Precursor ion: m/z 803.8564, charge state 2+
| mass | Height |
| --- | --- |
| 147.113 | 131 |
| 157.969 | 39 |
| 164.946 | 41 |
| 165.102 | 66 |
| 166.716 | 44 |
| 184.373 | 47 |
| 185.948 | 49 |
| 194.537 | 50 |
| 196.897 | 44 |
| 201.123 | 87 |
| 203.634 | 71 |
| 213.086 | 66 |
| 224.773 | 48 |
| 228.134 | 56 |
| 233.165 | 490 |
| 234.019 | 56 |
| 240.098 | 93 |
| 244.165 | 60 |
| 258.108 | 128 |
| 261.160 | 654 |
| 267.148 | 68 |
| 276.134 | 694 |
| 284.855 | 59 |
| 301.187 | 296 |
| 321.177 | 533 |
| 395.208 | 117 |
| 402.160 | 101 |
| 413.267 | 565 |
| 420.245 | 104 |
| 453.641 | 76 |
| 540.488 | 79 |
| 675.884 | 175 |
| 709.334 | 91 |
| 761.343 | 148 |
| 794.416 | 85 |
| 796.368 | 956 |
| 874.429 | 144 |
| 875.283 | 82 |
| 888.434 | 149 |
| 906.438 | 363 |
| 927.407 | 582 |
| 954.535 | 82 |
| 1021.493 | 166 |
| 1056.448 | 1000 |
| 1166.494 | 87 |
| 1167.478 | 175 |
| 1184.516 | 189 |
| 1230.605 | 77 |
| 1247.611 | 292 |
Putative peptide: GAFFQEMSSSDVSSK - secure, 99%
Modifications: none
Elemental formula: C68H103N17O26S
Precursor error: +0.1 ppm
From protein: DNA repair endonuclease XPF (Ercc4, Q9QZD4)
Protein's organism: Mus musculus
Neutral mass: 1605.698 Da
Order not shown by the fragments: G1-F3, S9-D11
What each peak is: 147.113 y1 | 240.098 QE-H2O internal | 258.108 QE internal | 276.134 b3 | 321.177 y3 | 420.245 y4 | 709.334 y7 | 796.368 y8 | 927.407 y9 | 1056.448 y10 | 1166.494 y11-H2O | 1167.478 y11-NH3 | 1184.516 y11

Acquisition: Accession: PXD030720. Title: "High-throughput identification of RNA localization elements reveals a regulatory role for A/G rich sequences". The analysed material came from Mus musculus. The sample: material: RNA pull-down eluate from differentiated neuronal cell lysate; extract: desthiobiotinylated RNA affinity purification. Peptides were produced with trypsin as the protease. Instrument = Q Exactive HF. These are deconvoluted peaks, so an ion of higher charge, the precursor included, can appear at its 1+ m/z.